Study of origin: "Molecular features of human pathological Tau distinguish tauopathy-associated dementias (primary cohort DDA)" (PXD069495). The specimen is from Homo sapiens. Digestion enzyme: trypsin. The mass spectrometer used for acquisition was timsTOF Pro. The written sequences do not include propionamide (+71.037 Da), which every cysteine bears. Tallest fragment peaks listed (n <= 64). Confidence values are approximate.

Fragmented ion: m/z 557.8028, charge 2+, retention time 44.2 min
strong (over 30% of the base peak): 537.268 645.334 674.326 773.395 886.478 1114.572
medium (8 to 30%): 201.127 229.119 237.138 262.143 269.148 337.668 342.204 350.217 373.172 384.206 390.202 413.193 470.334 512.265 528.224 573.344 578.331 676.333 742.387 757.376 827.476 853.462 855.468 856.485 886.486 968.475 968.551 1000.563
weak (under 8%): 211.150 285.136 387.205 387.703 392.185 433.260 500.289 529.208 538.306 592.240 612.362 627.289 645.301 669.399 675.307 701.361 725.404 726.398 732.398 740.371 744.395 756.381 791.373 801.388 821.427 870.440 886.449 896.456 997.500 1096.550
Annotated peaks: 262.143 y2, 390.202 y3, 537.268 y4, 674.326 y5, 337.668 y5++, 773.395 y6, 387.205 y6++, 886.478 y7, 500.289 y8++, 229.119 b2, 342.204 b3, 578.331 b5, 725.404 b6, 853.462 b7, 968.475 b8, 373.172 y3-NH3, 756.381 y6-NH3, 201.127 a2, 237.138 internal-VH, 285.136 internal-HF, 350.217 internal-IVH, 384.206 internal-VHF, 413.193 internal-HFQ, 512.265 internal-VHFQ, 528.224 internal-HFQD
Top hit: DLIVHFQDK (99%)
Formula: C51H79N13O15
Error: +8.2 ppm
Share of listed intensity explained: 57%
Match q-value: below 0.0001
Species: Homo sapiens
Neutral mass: 1113.591 Da
Residues whose order the peaks leave open: none